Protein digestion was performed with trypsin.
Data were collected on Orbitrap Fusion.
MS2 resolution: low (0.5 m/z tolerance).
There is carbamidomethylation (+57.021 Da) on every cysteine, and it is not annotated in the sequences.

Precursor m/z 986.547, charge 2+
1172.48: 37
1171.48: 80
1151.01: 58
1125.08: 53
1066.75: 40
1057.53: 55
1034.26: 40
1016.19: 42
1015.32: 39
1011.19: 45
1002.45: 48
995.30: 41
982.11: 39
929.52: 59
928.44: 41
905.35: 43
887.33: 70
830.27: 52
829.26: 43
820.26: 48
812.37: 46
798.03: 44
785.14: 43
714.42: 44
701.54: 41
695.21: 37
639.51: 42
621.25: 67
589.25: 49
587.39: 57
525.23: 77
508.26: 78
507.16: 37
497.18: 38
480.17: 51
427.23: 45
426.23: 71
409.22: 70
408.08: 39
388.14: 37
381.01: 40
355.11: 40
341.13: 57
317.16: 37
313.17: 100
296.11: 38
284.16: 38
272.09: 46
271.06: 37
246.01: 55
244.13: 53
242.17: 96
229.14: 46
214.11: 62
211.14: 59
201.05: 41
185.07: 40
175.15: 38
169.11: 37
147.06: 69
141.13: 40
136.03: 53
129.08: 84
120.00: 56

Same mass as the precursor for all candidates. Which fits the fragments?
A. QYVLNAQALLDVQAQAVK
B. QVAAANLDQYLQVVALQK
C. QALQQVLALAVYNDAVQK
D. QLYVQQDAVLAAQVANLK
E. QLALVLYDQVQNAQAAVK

Choice E (QLALVLYDQVQNAQAAVK). b and y ions with a match: 3 for A, 3 for B, 4 for C, 2 for D and 14 for E.

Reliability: secure, 99%
Annotation: [(313.17, "b3"), (242.17, "b2"), (129.08, "y1-18"), (1171.48, "y11"), (525.23, "b5"), (426.23, "b4"), (147.06, "y1"), (214.11, "a2"), (587.39, "y6"), (246.01, "y2"), (136.03, "imm Y"), (829.26, "y8"), (928.44, "y9"), (701.54, "y7"), (1172.48, "y11 isotope"), (388.14, "y4"), (317.16, "y3")]